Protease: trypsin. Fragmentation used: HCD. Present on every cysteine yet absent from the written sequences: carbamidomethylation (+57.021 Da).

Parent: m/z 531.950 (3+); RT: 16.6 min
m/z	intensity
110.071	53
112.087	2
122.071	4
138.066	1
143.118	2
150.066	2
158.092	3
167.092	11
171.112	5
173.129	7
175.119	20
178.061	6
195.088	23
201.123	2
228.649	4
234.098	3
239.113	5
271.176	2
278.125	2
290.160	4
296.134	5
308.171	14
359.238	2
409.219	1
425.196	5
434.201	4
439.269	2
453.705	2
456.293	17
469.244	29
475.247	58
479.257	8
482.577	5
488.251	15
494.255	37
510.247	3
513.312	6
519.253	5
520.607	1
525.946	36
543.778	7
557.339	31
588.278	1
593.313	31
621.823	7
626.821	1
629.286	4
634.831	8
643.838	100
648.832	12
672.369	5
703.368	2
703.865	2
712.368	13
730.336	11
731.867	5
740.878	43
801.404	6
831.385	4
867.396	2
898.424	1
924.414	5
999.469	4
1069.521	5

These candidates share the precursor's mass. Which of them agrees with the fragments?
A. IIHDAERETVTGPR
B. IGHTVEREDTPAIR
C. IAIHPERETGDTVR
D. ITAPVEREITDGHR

B = IGHTVEREDTPAIR.

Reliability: confident, 99%
Peak identities: 110.071 [imm. H], 112.087 [imm. R-NH3], 143.118 [a2+], 158.092 [y1-NH3+], 167.092 [int. GH-CO], 171.112 [b2+], 173.129 [int. TV-CO], 175.119 [y1+], 195.088 [int. GH], 201.123 [int. TV], 228.649 [y4++], 239.113 [int. HT], 271.176 [y2-NH3+], 278.125 [int. GHT-H2O], 290.160 [b3-H2O+], 296.134 [int. GHT], 308.171 [b3+], 359.238 [y3+], 409.219 [b4+], 439.269 [y4-NH3+], 456.293 [y4+], 475.247 [y12+++], 479.257 [y8++], 494.255 [y13+++], 510.247 [b9-H2O++], 519.253 [b9++], 525.946 [p-H2O+++], 543.778 [y9++], 557.339 [y5+], 593.313 [y10++], 634.831 [y11-H2O++], 643.838 [y11++], 672.369 [y6+], 703.368 [y12-H2O++], 703.865 [y12-H2O++ isotope], 712.368 [y12++], 731.867 [y13-H2O++], 740.878 [y13++], 801.404 [y7+], 1069.521 [y9-NH3+]